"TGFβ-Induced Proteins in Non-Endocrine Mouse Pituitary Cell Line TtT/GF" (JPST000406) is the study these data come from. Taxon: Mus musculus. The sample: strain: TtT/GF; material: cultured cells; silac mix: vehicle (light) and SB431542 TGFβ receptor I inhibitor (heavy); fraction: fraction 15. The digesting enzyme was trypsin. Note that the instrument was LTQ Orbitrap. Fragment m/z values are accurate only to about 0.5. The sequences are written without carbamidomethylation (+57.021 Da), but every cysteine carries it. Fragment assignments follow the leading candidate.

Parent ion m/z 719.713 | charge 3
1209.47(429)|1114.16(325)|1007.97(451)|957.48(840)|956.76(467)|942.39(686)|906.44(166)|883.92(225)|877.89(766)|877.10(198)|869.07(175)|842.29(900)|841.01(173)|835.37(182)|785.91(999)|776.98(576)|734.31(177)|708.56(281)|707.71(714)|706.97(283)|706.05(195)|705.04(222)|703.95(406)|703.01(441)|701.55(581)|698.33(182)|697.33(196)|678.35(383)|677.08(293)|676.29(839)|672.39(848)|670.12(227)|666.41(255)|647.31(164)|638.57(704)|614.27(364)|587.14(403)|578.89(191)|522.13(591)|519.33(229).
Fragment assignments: 519.33: y4; 647.31: y5 +Q; 734.31: y6 +S; 835.37: y7 +T; 906.44: y8 +A; 578.89: y10²⁺ +LH; 614.27: y11²⁺ +A; 678.35: y12²⁺ +Q; 785.91: y14²⁺ +QS; 842.29: y15²⁺ +L; 877.89: y16²⁺ +A; 942.39: y17²⁺ +E; 1007.97: y18²⁺ +M; 672.39: y18³⁺; 587.14: b6; 883.92: b17²⁺; 869.07: y16-H2O²⁺; 697.33: b7-H2O
Rank 1: AAMEALQSQALHATSQQPLR[+6.0201] (confidence 99%)
Modified residues: a heavy SILAC label on R20 | Matched intensity: 45% | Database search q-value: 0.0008 | Taxon: Mus musculus | Precursor neutral mass: 2156.117 Da | Order taken from the database: Q7-S8, L11-H12, P18-R20